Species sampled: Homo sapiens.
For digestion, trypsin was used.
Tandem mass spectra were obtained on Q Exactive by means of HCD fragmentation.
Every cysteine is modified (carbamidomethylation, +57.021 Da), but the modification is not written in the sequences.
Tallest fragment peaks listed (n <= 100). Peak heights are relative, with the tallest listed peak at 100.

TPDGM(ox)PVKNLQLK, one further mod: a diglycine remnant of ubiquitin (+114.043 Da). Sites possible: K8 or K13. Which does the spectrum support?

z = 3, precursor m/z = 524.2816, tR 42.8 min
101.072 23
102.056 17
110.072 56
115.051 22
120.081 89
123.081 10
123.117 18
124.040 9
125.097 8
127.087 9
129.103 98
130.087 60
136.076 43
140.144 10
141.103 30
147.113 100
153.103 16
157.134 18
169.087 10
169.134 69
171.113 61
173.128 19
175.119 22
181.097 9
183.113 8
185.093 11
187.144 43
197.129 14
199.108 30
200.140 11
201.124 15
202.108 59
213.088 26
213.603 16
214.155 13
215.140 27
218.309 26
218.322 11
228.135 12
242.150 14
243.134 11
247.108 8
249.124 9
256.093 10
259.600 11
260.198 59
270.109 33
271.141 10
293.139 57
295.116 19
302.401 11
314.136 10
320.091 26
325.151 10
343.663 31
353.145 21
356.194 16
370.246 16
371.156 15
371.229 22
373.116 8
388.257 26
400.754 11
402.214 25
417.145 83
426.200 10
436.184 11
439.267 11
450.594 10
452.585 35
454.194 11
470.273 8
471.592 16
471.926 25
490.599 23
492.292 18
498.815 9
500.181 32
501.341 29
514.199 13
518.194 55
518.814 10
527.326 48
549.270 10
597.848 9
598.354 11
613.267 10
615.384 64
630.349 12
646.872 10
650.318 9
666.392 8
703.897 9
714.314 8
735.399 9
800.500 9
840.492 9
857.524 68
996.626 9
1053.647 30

The modified site is K8, giving TPDGM(ox)PVK(gg)NLQLK. It is K8, and not K13, that fits y1 at 147.113, y2 at 260.198 and y4 at 501.341.

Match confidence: 0.99
Peak annotations: {"101.072": "immonium Q", "129.103": "y1-H2O", "130.087": "y1-NH3", "147.113": "y1", "171.113": "a2", "181.097": "b2-H2O", "199.108": "b2", "260.198": "y2", "270.109": "int. PDG", "314.136": "b3", "320.091": "int. DGM(ox)", "353.145": "b4-H2O", "356.194": "int. NLQ", "370.246": "y3-H2O", "371.156": "b4", "371.229": "y3-NH3", "388.257": "y3", "417.145": "int. PDGM(ox)", "439.267": "int. PVK(gg)", "454.194": "b5-CH4SO", "470.273": "int. K(gg)NL", "490.599": "y12 3+", "500.181": "b5-H2O", "501.341": "y4", "514.199": "int. PDGM(ox)P", "518.194": "b5", "518.814": "y8-NH3 2+", "527.326": "y8 2+", "598.354": "y5-NH3", "613.267": "int. PDGM(ox)PV", "615.384": "y5", "650.318": "b7-CH4SO", "666.392": "int. PVK(gg)NL", "714.314": "b7", "735.399": "y12 2+", "840.492": "y6-NH3", "857.524": "y6", "1053.647": "y8"}